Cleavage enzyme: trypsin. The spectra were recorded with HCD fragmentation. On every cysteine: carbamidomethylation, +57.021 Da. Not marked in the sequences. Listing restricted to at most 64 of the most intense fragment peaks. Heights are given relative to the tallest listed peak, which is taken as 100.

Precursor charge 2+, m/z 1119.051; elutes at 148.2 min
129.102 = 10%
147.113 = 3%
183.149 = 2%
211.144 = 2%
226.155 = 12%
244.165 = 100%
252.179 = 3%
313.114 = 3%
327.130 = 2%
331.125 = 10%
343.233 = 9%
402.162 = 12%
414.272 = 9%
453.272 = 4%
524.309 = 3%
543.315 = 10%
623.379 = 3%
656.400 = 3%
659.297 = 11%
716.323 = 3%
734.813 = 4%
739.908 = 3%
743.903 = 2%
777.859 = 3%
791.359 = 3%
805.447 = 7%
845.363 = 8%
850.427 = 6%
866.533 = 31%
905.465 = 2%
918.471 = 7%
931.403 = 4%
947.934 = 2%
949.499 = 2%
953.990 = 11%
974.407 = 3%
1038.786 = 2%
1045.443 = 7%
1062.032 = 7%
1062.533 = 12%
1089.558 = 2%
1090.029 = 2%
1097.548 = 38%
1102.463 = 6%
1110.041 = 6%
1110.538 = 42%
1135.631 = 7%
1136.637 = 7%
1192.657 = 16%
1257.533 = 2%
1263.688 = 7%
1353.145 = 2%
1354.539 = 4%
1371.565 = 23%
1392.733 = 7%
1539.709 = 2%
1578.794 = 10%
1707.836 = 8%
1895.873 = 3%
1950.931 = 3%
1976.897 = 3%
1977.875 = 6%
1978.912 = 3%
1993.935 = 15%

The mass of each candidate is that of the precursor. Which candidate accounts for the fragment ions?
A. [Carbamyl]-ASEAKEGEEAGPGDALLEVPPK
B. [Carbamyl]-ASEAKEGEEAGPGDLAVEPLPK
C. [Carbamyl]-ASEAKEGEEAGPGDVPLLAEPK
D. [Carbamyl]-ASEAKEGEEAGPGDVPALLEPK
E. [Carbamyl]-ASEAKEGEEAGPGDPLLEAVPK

Option E.

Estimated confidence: 99%
Ion assignments: 147.113 y1, 244.165 y2, 343.233 y3, 414.272 y4, 543.315 y5, 656.400 y6, 866.533 y8, 1135.631 y11, 1192.657 y12, 1263.688 y13, 1392.733 y14, 1578.794 y16, 1707.836 y17, 918.471 y18++, 953.990 y19++, 1062.032 y21++, 331.125 b3, 402.162 b4, 659.297 b6, 716.323 b7, 845.363 b8, 974.407 b9, 1045.443 b10, 1102.463 b11, 1371.565 b14, 734.813 b15++, 791.359 b16++, 947.934 b19++, 1993.935 b20, 129.102 y1-H2O, 226.155 y2-H2O, 313.114 b3-H2O, 1354.539 b14-NH3, 1976.897 b20-NH3, 1110.041 precursor-H2O++, 1110.538 precursor-NH3++, 183.149 int(PL-CO), 211.144 int(PL), 327.130 int(GPGD), 453.272 int(PLLE), 524.309 int(PLLEA), 623.379 int(PLLEAV), 1062.533 y21++ 13C, 1136.637 y11 13C